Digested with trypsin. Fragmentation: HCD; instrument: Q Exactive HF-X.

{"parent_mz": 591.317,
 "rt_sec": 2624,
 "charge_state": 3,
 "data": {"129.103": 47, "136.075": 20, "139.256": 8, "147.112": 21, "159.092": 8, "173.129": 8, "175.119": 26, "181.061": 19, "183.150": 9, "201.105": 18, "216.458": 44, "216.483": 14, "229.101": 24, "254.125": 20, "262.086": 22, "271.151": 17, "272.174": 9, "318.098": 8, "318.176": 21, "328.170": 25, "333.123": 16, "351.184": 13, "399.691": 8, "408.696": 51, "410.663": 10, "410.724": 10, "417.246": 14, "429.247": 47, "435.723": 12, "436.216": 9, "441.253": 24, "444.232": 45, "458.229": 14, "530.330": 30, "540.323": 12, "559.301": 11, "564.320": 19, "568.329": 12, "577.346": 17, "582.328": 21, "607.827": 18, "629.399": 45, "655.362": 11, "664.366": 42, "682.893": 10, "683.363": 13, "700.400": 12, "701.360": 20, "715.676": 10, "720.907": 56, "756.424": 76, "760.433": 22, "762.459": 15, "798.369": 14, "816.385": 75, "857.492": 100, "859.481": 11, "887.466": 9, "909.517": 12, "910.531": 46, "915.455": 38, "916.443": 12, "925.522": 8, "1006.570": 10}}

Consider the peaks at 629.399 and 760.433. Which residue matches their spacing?
Between the peaks lies a gap of 131.034, matching methionine (M), for which the residue mass is 131.040.

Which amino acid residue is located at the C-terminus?
Lysine (K).

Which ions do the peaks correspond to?
y1 +K at 147.112, y3 +GN at 318.176, y4 +V at 417.246, y5 +L at 530.330, y6 +V at 629.399, y7 +M at 760.433, y8 +P at 857.492, y8²⁺ at 429.247, b6 at 701.360, b6²⁺ at 351.184, b7 +D at 816.385, b7²⁺ at 408.696, b8 +V at 915.455, b8²⁺ at 458.229, y1-H2O at 129.103, b7-H2O at 798.369, b7-H2O²⁺ at 399.691, internal-VPM at 328.170, internal-PMVL at 441.253, internal-PMVLV at 540.323

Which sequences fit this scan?
#1 RVKDSDDVPMVLVGNK, confident, 99%

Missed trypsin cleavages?
Missed sites: 2, after R1 and K3.

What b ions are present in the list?
b6, b7 and b8.

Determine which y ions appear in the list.
y1, y3, y4, y5, y6, y7 and y8.